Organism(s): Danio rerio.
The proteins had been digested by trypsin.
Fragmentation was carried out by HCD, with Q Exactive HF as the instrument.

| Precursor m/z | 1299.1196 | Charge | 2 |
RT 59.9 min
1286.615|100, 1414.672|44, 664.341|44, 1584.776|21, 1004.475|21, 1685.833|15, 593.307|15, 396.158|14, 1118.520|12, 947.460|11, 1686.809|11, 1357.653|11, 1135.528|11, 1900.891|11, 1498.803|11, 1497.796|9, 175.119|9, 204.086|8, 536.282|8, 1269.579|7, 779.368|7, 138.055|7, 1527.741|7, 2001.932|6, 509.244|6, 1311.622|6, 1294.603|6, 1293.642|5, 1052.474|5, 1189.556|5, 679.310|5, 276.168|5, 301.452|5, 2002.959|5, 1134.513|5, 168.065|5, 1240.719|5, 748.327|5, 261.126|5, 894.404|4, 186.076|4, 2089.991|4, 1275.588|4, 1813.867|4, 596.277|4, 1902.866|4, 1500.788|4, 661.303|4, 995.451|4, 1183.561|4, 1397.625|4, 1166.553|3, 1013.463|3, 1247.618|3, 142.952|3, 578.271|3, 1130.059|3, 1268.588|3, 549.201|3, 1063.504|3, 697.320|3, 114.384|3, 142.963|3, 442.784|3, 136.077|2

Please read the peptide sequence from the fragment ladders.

In neutral form, the 2+ precursor at m/z 1299.1196 has a mass of 2596.225 Da.

Reading the y ions from the C-terminus, with water plus a proton (19.018) as the start:
y1 175.119: +156.101 = R
y2 276.168: +101.049 = T
y4 536.282: +260.114 = a gap that may be L/I + M(+15.99), or P + Y (this step gives no order)
y5 593.307: +57.025 = G
y6 664.341: +71.034 = A
y7 779.368: +115.027 = D
y9 947.460: +168.092 = a gap that may be A + P (this step gives no order)
y10 1004.475: +57.015 = G
y11 1118.520: +114.045 = N
y12 1189.556: +71.036 = A
y13 1286.615: +97.059 = P
y14 1357.653: +71.038 = A
y15 1414.672: +57.019 = G
y16 1527.741: +113.069 = L/I
y17 1584.776: +57.035 = G
y18 1685.833: +101.057 = T
Spacing between the final y ion and MH+: 911.40 = a stretch that the mass alone does not identify

For the b series, read from the N-terminus and start from a proton (1.007):
b? 396.158: +395.151 = a stretch that the mass alone does not identify
b? 509.244: +113.086 = L/I
b? 596.277: +87.033 = S
b? 697.320: +101.043 = T
b? 1013.463: +316.143 = a gap that may be C(+57.02) + R (this step gives no order)
b? 1183.561: +170.098 = a gap that may be A + V, or G + L/I (this step gives no order)
b? 1311.622: +128.061 = a gap that may be Q, or A + G (this step gives no order)

b 697.320 plus y 1685.833 differs from the neutral mass plus two protons by 215.09 = a gap that may be N + T, or Q + S (this step gives no order)

That gives [395.151 Da]LST[215.09 Da]TGLGAPANG[168.092 Da]DAG[260.114 Da]TR; these steps do not settle the rest. L is written for L/I.

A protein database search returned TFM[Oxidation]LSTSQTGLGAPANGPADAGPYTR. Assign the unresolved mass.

395.151 Da is TFM[Oxidation], whose residues add up to 395.151.
215.09 Da is SQ, whose residues add up to 215.091.
168.092 Da is PA, whose residues add up to 168.090.
260.114 Da is PY, whose residues add up to 260.116.
Its calculated mass is 2596.223 Da, and the precursor gives 2596.225.

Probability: 0.99
Explained peaks: y1 175.12, y2 276.17, y4 536.28, y5 593.31, y6 664.34, y7 779.37, y9 947.46, y10 1004.48, y11 1118.52, y12 1189.56, y13 1286.62, y14 1357.65, y15 1414.67, y16 1527.74, y17 1584.78, y18 1685.83, y19 1813.87, y20 1900.89, y21 2001.93, b3 396.16, b4 509.24, b5 596.28, b6 697.32, b9 1013.46, b11 1183.56, b13 1311.62, y13-H2O 1268.59, y13-NH3 1269.58, y15-NH3 1397.63, b5-H2O 578.27, b6-H2O 679.31, b8-H2O 894.40, b9-H2O 995.45, b10-H2O 1052.47, b11-NH3 1166.55, b13-CH4SO 1247.62, b13-NH3 1294.60, M[Oxidation]L internal 261.13, immonium Y 136.08